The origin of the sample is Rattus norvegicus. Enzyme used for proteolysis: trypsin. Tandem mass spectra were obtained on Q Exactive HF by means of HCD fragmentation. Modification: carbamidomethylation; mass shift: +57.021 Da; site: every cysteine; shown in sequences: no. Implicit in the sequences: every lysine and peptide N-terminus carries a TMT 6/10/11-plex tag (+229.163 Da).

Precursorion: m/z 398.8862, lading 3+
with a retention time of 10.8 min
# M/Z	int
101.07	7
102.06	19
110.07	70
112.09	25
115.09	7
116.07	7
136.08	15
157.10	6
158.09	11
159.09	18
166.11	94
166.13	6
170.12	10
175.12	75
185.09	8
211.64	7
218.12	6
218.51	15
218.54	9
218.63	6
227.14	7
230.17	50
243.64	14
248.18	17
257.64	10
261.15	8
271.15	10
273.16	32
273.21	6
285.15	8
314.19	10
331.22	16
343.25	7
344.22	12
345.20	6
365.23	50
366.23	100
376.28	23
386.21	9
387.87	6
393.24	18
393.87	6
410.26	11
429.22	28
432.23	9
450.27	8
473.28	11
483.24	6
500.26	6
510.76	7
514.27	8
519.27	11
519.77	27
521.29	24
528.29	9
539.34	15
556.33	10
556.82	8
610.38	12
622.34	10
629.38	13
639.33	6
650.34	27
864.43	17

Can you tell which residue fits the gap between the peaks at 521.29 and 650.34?
Subtraction gives 129.05, which matches the residue mass of glutamate (E) (129.04).

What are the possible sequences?
YQEVDRR
Confidence: confident
Next best: none

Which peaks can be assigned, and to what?
imm. Q: 101.07
imm. E: 102.06
imm. R-NH3: 112.09
imm. Y: 136.08
y1-NH3+: 158.09
y2++: 166.11
y1+: 175.12
intact tag: 230.17
y4++: 273.16
y2-NH3+: 314.19
y2+: 331.22
b1+: 393.24
y3-NH3+: 429.22
b2+: 521.29
y4-NH3+: 528.29
a3+: 622.34
b3+: 650.34
b5+: 864.43

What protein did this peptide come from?
YTH domain-containing family protein (Yt521, A6JCQ6), residues 470 to 476 (other genes whose proteins hold it: 1).

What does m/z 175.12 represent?
m/z: 175.12 | Ion: y1+ | Description: the last residue (R), charge 1+